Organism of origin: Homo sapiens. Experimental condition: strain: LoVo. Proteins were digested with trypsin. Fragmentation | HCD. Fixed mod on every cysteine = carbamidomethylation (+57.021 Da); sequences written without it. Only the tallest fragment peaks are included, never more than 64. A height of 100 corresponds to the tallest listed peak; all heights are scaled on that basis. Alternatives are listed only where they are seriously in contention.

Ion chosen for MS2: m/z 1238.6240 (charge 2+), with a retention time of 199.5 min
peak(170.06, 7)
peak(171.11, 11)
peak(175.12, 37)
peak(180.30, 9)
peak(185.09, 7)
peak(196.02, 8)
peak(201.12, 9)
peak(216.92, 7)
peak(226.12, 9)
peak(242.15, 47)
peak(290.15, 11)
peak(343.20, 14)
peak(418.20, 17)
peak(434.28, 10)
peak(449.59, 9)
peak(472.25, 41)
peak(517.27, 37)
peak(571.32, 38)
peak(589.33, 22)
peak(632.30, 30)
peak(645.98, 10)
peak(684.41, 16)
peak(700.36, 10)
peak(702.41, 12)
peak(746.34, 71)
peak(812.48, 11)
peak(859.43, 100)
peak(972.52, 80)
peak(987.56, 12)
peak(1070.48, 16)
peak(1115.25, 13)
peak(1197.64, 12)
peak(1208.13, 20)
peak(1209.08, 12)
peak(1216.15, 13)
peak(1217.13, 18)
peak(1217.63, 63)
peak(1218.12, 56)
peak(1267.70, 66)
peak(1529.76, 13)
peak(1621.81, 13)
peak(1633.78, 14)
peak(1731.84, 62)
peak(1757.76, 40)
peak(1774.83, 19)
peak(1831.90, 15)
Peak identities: 171.11 is b2 | 175.12 is y1 | 242.15 is b3 | 290.15 is y2 | 418.20 is y3 | 517.27 is y4 | 632.30 is y5 | 684.41 is b7-18 | 702.41 is b7 | 746.34 is y6 | 859.43 is y7 | 972.52 is y8 | 1774.83 is y15
Best hit: GLAITFVSDENDAK[+43.0058]ILNDVQDR [almost certain, 98%]
Formula: C105H170N30O39; Precursor mass error: +3.8 ppm; Intensity explained: 42%; Neutral mass: 2475.233 Da; Stretches of unproven order: G1-L2, I4-V7, S8-K14